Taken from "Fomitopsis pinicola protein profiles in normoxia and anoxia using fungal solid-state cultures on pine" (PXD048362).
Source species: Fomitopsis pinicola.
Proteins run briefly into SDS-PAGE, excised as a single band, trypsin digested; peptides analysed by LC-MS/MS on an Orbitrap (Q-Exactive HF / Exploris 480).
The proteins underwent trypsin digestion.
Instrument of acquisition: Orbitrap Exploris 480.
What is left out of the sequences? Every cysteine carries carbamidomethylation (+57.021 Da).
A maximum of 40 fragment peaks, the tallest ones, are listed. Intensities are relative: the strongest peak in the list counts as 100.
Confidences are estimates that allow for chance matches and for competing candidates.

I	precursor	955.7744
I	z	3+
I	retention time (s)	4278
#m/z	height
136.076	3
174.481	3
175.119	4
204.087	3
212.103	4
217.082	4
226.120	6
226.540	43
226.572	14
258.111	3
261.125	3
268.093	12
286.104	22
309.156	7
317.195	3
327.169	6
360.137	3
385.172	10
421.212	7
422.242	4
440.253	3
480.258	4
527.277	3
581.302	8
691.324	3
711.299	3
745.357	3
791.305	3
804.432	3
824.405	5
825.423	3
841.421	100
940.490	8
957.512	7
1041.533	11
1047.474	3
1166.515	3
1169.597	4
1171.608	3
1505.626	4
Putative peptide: DTSVPQTISTSYGDDEQTVPYTYAAR
Match probability: 90%
Alternatives: none
Modifications: none
Elemental formula: C123H185N31O48
Intensity explained: 62%
Backbone bonds with an ion: 9 of 25
From protein: tripeptidyl-peptidase II (FOMPIDRAFT_1023152, S8FJT9)
Protein positions: 351-376
Measured neutral mass: 2864.301 Da
Matched peaks:
- 136.076: Imm-Y
- 175.119: y1
- 217.082: b2
- 226.120: internal PQ
- 258.111: internal EQ
- 261.125: internal PY
- 286.104: b3-H2O
- 309.156: internal PQT-H2O
- 317.195: y3
- 327.169: internal PQT
- 385.172: b4-H2O
- 421.212: y7(2+)
- 440.253: internal PQTI
- 480.258: y4
- 581.302: y5
- 841.421: y7
- 940.490: y8
- 1041.533: y9
- 1169.597: y10